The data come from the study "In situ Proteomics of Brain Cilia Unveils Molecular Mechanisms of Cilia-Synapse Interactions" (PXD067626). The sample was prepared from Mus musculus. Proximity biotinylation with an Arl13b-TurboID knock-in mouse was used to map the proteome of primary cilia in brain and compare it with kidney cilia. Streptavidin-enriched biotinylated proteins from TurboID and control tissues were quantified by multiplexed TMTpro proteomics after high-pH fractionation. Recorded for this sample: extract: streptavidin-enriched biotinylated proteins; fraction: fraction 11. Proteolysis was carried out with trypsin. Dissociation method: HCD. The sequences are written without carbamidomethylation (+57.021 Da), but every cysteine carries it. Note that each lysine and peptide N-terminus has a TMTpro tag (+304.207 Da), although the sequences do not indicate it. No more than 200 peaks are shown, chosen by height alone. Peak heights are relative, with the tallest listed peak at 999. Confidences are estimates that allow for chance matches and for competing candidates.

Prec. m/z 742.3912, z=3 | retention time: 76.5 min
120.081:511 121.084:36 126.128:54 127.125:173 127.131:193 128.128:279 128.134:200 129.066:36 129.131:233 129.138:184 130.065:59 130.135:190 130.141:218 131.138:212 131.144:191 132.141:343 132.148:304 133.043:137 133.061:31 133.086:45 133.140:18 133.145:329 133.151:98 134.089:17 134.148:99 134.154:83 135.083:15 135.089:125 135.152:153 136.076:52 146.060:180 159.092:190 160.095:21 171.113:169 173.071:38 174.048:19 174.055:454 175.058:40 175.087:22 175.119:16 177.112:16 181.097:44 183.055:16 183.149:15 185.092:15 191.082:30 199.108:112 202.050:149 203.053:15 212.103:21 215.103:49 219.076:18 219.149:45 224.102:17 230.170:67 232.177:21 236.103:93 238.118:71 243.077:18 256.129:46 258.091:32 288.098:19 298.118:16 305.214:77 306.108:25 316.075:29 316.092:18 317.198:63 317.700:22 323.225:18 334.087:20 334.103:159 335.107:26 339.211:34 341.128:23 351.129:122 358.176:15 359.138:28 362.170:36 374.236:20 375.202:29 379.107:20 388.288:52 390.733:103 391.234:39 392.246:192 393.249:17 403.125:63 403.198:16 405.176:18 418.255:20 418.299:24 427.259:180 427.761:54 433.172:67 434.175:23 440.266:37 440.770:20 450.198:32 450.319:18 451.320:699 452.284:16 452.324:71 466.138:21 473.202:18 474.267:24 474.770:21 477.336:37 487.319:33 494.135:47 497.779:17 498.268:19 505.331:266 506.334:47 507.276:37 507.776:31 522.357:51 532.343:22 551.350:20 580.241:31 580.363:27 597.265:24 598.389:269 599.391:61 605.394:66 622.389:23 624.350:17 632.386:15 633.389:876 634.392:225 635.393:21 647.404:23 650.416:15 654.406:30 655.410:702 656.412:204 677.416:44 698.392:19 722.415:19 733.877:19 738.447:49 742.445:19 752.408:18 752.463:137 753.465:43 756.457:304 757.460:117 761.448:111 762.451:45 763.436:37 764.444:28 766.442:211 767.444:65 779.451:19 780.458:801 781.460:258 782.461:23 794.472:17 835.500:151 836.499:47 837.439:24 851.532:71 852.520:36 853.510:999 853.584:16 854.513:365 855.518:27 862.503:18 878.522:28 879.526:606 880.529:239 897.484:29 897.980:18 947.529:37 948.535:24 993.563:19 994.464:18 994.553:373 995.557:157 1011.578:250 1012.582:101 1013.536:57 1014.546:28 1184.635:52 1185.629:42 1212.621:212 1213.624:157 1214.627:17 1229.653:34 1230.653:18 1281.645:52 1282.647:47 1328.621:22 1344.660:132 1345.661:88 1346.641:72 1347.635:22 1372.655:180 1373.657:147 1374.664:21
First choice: SIQFVDW(diox)CPTGFK
Confidence in the match: good, 90%
Chemical formula: C90[13C]14H155N19[15N]4O28S; Explained intensity: 79%; Backbone bonds with an ion: 12 of 12
Peak labels: 451.320: y1 +K; 598.389: y2 +F; 655.410: y3 +G; 756.457: y4 +T; 853.510: y5 +P; 427.259: y5++; 1013.536: y6 +C; 507.276: y6++; 1346.641: y8 +DW(diox); 392.246: b1 +S; 505.331: b2 +I; 633.389: b3 +Q; 780.458: b4 +F; 879.526: b5 +V; 994.553: b6 +D; 1212.621: b7 +W(diox); 1372.655: b8 +C; 738.447: y4-H2O; 835.500: y5-H2O; 418.255: y5-H2O++; 498.268: y6-H2O++; 1328.621: y8-H2O; 487.319: b2-H2O; 763.436: b4-NH3; 862.503: b5-NH3; 477.336: a2; 605.394: a3; 752.463: a4; 851.532: a5; 1184.635: a7; 1344.660: a8; 171.113: internal PT-CO; 181.097: internal PT-H2O; 199.108: internal PT; 215.103: internal VD; 238.118: internal PTG-H2O; 256.129: internal PTG; 258.091: internal CP; 306.108: internal DW(diox)-CO; 334.103: internal DW(diox); 341.128: internal CPT-H2O; 359.138: internal CPT; 362.170: internal FVD; 375.202: internal QFV; 379.107: internal W(diox)C; 403.198: internal PTGF; 433.172: internal VDW(diox); 494.135: internal DW(diox)C; 580.241: internal FVDW(diox); 120.081: F immonium; 133.043: C(cam) immonium; 159.092: W immonium; 305.214: tag ion; 126.128: reporter; 127.125: reporter; 127.131: reporter; 128.128: reporter; 128.134: reporter; 129.131: reporter; 129.138: reporter; 130.135: reporter; 130.141: reporter; 131.138: reporter; 131.144: reporter; 132.141: reporter; 132.148: reporter; 133.140: reporter; 133.145: reporter; 133.151: reporter; 134.148: reporter; 134.154: reporter; 135.152: reporter; 121.084: F immonium isotope; 160.095: W immonium isotope; 335.107: internal DW(diox) isotope; 393.249: b1 isotope; 427.761: y5++ isotope; 434.175: internal VDW(diox) isotope; 452.324: y1 isotope; 506.334: b2 isotope; 507.776: y6++ isotope; 599.391: y2 isotope; 634.392: b3 isotope; 635.393: b3 2nd isotope; 656.412: y3 isotope; 753.465: a4 isotope; 757.460: y4 isotope; 764.444: b4-NH3 isotope; 781.460: b4 isotope; 782.461: b4 2nd isotope; 836.499: y5-H2O isotope; 854.513: y5 isotope; 855.518: y5 2nd isotope; 880.529: b5 isotope; 995.557: b6 isotope; 1014.546: y6 isotope; 1185.629: a7 isotope; 1213.624: b7 isotope; 1214.627: b7 2nd isotope; 1345.661: a8 isotope; 1347.635: y8 isotope; 1373.657: b8 isotope; 1374.664: b8 2nd isotope